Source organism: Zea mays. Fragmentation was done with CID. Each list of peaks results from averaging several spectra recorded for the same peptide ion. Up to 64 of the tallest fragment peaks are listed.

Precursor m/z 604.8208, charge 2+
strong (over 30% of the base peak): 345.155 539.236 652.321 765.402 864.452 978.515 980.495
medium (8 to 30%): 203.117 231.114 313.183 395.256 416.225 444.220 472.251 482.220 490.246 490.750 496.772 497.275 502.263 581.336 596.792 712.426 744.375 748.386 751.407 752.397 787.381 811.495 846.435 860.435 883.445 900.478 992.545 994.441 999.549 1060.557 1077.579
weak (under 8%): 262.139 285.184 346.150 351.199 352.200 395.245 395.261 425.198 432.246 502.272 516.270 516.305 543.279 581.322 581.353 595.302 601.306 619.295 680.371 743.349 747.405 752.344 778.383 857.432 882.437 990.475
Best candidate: MVNVILGGYDK
Chance of being right: 99%
PTMs: none | Elemental formula: C54H89N13O16S | Theoretical neutral mass: 1207.6271 Da | Intensity explained: 45% | Bonds covered: 9 of 10
Ion assignments:
  203.117 a2+
  231.114 b2+
  262.139 y2+
  313.183 int(VNV)
  345.155 b3+
  416.225 a4+
  425.198 y3+
  444.220 b4+
  482.220 y4+
  539.236 y5+
  652.321 y6+
  747.405 y7-H2O+
  748.386 y7-NH3+
  765.402 y7+
  978.515 y9+
  1060.557 y10-NH3+
  1077.579 y10+